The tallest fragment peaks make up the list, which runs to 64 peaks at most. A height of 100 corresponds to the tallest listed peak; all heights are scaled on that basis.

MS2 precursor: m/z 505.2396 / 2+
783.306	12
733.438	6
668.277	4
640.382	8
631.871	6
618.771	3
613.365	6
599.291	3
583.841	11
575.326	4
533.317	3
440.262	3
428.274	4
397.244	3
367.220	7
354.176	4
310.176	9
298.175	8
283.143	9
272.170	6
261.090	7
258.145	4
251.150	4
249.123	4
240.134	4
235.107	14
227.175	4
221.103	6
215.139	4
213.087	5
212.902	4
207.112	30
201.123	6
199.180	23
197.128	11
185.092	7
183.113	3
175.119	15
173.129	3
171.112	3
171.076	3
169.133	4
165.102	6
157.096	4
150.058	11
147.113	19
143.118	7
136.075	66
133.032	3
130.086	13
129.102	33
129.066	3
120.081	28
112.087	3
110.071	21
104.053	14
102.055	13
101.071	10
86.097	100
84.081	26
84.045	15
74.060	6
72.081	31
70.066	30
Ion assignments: 86.10: immonium L/I | 112.09: immonium R-17 | 120.08: immonium F | 175.12: y1 | 199.18: a2 | 227.18: b2 | 668.28: y5 | 783.31: y6
Interpretation: LIDNC(cm)AFR, probability 90%
Modified residues: carboxymethylation on C5
Chemical formula: C43H68N12O14S
Calculated monoisotopic mass: 1008.4699 Da
Precursor mass error: -5.2 ppm
Share of listed intensity explained: 25%
Bonds covered: 3 of 7
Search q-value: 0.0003
Measured neutral mass: 1008.465 Da
Residues the ladder does not order: N4-F7

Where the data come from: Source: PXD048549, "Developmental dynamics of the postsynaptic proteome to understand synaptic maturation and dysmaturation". Species listed for the study: Callithrix jacchus and Mus musculus. Recorded for this sample: health: normal; time: adult; extract: postsynaptic density fraction. Enzyme used for proteolysis: trypsin. Acquisition: HCD on Q Exactive HF-X.